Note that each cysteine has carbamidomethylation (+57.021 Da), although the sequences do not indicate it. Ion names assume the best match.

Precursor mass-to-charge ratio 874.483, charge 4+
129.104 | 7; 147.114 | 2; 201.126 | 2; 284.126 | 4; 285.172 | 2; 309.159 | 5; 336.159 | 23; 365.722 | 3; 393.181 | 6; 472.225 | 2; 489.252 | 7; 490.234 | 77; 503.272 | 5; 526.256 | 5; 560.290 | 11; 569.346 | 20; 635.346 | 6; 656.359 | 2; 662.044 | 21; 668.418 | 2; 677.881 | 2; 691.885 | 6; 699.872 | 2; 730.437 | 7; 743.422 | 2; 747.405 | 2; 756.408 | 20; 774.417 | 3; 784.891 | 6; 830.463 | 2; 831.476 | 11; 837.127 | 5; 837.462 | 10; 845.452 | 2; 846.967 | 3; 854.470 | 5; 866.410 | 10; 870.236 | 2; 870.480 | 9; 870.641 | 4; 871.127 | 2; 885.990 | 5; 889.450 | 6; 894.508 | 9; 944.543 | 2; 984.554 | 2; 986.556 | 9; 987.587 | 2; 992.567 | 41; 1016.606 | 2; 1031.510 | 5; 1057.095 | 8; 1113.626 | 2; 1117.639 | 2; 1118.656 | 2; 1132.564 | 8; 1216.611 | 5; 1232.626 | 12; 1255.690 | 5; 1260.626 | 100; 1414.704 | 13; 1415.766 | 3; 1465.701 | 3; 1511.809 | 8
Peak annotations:
m/z 569.346: y5
m/z 285.172: y5++
m/z 668.418: y6 +V
m/z 831.476: y7 +Y
m/z 1016.606: y9 +GK
m/z 1117.639: y10 +T
m/z 830.463: y15++
m/z 894.508: y16++ +Q
m/z 992.567: y18++ +PV
m/z 662.044: y18+++
m/z 1057.095: y19++ +E
m/z 1113.626: y20++ +L
m/z 837.127: y23+++ +PGE
m/z 201.126: b2 +LS
m/z 986.556: b9
m/z 635.346: b12++ +PGE
m/z 691.885: b13++ +L
m/z 1511.809: b14 +E
m/z 756.408: b14++
m/z 854.470: b16++ +PV
m/z 885.990: y16-NH3++
m/z 747.405: b14-H2O++
m/z 845.452: b16-H2O++
m/z 870.236: precursor-NH3++++
m/z 284.126: int PGE
m/z 526.256: int PGELE
m/z 837.462: y23+++ isotope
Proposed peptide: LSTGEKEKLPGELEPVQATQNKTGKYVPPSLR
ID confidence: 0.90
Backbone bonds with an ion: 12 of 31 | From protein: Eukaryotic translation initiation factor 3 subunit G (EIF3G, O75821) | Residues: 188-219 | Stretches of unproven order: L1-S2, T3-L9, P10-E12, P15-V16, A18-K22, G24-K25, P28-R32

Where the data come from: Sample species: Homo sapiens. Fragmentation technique: HCD.